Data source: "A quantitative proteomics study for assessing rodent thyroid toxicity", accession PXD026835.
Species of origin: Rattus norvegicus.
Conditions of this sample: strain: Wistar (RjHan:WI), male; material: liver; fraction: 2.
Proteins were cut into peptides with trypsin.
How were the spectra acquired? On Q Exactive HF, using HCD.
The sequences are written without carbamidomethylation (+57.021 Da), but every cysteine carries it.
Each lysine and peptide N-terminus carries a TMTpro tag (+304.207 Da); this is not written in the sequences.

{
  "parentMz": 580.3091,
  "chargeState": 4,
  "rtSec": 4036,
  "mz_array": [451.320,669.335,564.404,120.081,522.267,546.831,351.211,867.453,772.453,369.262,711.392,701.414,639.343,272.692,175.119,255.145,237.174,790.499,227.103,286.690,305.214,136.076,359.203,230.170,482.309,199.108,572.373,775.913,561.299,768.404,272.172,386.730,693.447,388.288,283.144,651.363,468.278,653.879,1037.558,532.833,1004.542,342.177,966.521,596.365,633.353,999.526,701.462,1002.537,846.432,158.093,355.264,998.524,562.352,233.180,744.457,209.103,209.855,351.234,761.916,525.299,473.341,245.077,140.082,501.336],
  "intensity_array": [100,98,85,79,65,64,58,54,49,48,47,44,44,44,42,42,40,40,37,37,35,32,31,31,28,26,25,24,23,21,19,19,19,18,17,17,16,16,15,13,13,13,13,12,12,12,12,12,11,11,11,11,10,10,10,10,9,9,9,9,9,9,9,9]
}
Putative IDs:
1. KPEEVDDEVFYSPR (confidence 0.99)
PTMs: only the fixed ones
Chemical formula: C92[13C]14H162N20[15N]4O33
Calculated mass: 2317.2087 Da
Mass error: -0.6 ppm
Intensity explained: 40%
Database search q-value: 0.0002
Source protein: Ornithine transcarbamylase, mitochondrial (Otc, P00481)
Organism: Rattus norvegicus
Precursor neutral mass: 2317.207 Da
Residues whose order the peaks leave open: P2-E3
Fragment annotation: 120.081 Imm-F, 136.076 Imm-Y, 158.093 y1-NH3, 175.119 y1, 255.145 y2-NH3, 272.172 y2, 305.214 tag ion, 342.177 y3-NH3, 359.203 y3, 369.262 b1^2, 482.309 b3^2, 522.267 y4, 546.831 b4^2, 596.365 b5^2, 653.879 b6^2, 669.335 y5, 711.392 b7^2, 768.404 y6, 775.913 b8^2